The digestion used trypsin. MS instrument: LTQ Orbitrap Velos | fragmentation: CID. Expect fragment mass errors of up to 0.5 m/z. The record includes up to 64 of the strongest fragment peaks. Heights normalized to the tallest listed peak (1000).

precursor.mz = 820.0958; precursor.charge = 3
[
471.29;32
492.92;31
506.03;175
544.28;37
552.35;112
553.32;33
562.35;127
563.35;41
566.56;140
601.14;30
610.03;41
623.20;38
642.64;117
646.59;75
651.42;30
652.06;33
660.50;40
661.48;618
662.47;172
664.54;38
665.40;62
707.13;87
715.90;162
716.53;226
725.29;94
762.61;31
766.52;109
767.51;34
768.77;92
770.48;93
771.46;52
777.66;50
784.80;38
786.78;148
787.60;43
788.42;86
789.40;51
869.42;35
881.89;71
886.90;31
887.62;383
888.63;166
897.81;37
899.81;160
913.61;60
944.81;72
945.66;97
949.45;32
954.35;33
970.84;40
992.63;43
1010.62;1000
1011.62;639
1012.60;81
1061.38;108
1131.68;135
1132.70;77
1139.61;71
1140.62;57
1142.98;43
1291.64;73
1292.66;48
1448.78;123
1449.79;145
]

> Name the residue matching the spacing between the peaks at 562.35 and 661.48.
The match is valine (V): gap 99.13, residue mass 99.07.

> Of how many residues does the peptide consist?
The peptide is 19 residues long.

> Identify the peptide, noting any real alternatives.
* [iTRAQ8plex]-GTVVPEPFSTEPFTLDVYR | 99%

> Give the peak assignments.
552.35 [y4], 665.40 [y5], 766.52 [y6], 913.61 [y7], 1010.62 [y8], 506.03 [y8^2+], 1139.61 [y9], 664.54 [y11^2+], 786.78 [y13^2+], 899.81 [y15^2+], 562.35 [b3], 661.48 [b4], 887.62 [b6], 1131.68 [b8], 566.56 [b8^2+], 610.03 [b9^2+], 660.50 [b10^2+], 1448.78 [b11], 725.29 [b11^2+], 1061.38 [b17^2+], 992.63 [y8-H2O], 651.42 [b10-H2O^2+], 715.90 [b11-H2O^2+], 553.32 [y4 13C], 563.35 [b3 13C], 662.47 [b4 13C], 767.51 [y6 13C], 888.63 [b6 13C], 1132.70 [b8 13C], 1140.62 [y9 13C]

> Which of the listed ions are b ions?
b3, b4, b6, b8, b9, b10, b11 and b17.

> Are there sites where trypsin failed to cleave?
No missed sites.

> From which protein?
UDP-N-acetylglucosamine transferase subunit ALG13 (Alg13, Q5I0K7, Rattus norvegicus), residues 44 to 62.

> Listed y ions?
y4, y5, y6, y7, y8, y9, y11, y13 and y15.